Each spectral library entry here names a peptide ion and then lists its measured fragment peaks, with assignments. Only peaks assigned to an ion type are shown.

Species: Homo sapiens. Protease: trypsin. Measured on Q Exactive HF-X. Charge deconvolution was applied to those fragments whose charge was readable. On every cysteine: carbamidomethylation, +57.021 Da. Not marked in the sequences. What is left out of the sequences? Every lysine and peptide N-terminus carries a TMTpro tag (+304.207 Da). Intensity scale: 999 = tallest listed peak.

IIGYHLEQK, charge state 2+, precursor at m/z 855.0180
pk 110.072 381 [imm. H];
pk 305.214 673 [whole tag];
pk 390.304 467 [a1];
pk 418.299 999 [b1];
pk 451.321 904 [y1];
pk 471.236 113 [internal-IGYH];
pk 531.384 438 [b2];
pk 579.380 329 [y2];
pk 588.405 301 [b3];
pk 708.422 567 [y3];
pk 723.473 206 [a4];
pk 751.469 612 [b4];
pk 821.506 437 [y4];
pk 860.532 282 [a5];
pk 888.528 832 [b5];
pk 958.567 585 [y5];
pk 1001.611 318 [b6];
pk 1130.657 381 [b7];
pk 1178.651 356 [y7];
pk 1258.711 235 [b8];
pk 1291.736 391 [y8]
How sure: 99%

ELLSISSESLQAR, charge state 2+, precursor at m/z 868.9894
pk 175.119 483 [y1];
pk 305.214 398 [whole tag];
pk 406.263 236 [a1];
pk 434.258 999 [b1];
pk 547.343 512 [b2];
pk 574.331 225 [y5];
pk 660.427 169 [b3];
pk 877.441 136 [y8];
pk 1077.553 248 [y10];
pk 1190.640 173 [y11]
How sure: 99%

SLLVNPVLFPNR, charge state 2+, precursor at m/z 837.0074
pk 120.081 168 [imm. F];
pk 175.119 427 [y1];
pk 272.135 100 [y2-NH3];
pk 305.214 204 [whole tag];
pk 311.171 104 [internal-VNP];
pk 369.188 413 [y3-NH3];
pk 386.215 332 [y3];
pk 392.246 331 [b1];
pk 505.331 323 [b2];
pk 516.256 119 [y4-NH3];
pk 533.284 229 [y4];
pk 618.416 530 [b3];
pk 646.367 103 [y5];
pk 717.484 324 [b4];
pk 831.527 614 [b5];
pk 842.488 436 [y7];
pk 939.506 168 [y8-NH3];
pk 956.532 300 [y8];
pk 1055.599 284 [y9];
pk 1168.684 247 [y10];
pk 1281.767 209 [y11];
pk 1673.008 999 [precursor]
How sure: 99%

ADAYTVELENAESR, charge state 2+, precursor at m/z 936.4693
pk 158.093 97 [y1-NH3];
pk 175.119 372 [y1];
pk 262.151 483 [y2];
pk 305.214 202 [whole tag];
pk 348.256 116 [a1];
pk 376.252 232 [b1];
pk 462.231 76 [y4];
pk 491.279 433 [b2];
pk 559.248 122 [y5-NH3];
pk 562.317 194 [b3];
pk 576.274 372 [y5];
pk 705.316 77 [y6];
pk 725.381 197 [b4];
pk 808.418 170 [b5-H2O];
pk 818.401 323 [y7];
pk 826.428 188 [b5];
pk 907.486 150 [b6-H2O];
pk 925.497 137 [b6];
pk 947.445 116 [y8];
pk 1046.512 107 [y9];
pk 1054.539 249 [b7];
pk 1147.562 175 [y10];
pk 1310.622 151 [y11];
pk 1381.661 862 [y12];
pk 1496.687 197 [y13];
pk 1871.934 999 [precursor]
How sure: 99%